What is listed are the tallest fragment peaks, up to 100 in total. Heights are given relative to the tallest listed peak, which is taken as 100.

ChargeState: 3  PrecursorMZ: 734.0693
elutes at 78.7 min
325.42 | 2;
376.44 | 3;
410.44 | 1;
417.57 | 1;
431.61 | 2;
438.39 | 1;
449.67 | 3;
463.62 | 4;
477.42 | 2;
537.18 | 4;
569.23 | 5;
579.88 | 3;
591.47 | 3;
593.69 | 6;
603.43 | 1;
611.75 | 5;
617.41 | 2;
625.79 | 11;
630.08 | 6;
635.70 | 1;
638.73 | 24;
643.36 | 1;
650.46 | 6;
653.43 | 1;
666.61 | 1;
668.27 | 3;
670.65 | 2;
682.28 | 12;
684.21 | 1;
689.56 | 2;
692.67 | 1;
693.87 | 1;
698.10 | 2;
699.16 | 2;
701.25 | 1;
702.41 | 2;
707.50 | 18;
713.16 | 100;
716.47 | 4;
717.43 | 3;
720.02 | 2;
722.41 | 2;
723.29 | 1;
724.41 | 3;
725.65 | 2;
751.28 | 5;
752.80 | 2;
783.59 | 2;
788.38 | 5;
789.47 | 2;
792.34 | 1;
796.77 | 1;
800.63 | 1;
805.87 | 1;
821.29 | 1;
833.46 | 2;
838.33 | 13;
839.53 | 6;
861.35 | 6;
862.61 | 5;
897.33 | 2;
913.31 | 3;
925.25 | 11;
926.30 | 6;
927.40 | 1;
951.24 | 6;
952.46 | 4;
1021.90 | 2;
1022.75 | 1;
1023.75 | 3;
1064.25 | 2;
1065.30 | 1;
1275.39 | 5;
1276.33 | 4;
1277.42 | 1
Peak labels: y4 at 751.28; y5 +S at 838.33; y6 +L at 951.24; y9 +PNL at 1275.39; y9++ at 638.73; b5 at 788.38; b6 +H at 925.25; b9++ +PNL at 625.79; b10++ +L at 682.28; b13++ +SC[Carbamidomethyl]N at 862.61; b5 isotope at 789.47; b6 isotope at 926.30; y9 isotope at 1276.33
Leading candidate: [TMT6plex]-M[Oxidation]LLNAHPNLLSC[Carbamidomethyl]NTK[TMT6plex]
Confidence: 0.99
Alternative assignments: none
Mods: a TMT 6/10/11-plex tag on the N-terminus, oxidation on M1, carbamidomethylation on C12 and a TMT 6/10/11-plex tag on K15
Molecular formula: C89[13C]8H164N24[15N]2O27S2
Calculated mass: 2199.1910 Da
Mass error: -2.2 ppm
Intensity explained: 30%
Bond coverage: 6 of 14
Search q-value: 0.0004
Protein match: Ankyrin repeat and SAM domain-containing protein 1A (ANKS1A, Q92625)

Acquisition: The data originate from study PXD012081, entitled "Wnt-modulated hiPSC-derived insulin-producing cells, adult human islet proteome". Sample from Homo sapiens. Experimental condition: run type: fraction series; material: hiPSC-derived pancreatic endocrine cells and adult pancreatic islets (mixed in TMT pool); extract: basic pH reversed-phase peptide fraction. Digest: trypsin. MS2 spectra: CID, acquired on Orbitrap Fusion. Fragments were measured at unit resolution, so match them within 0.5 m/z.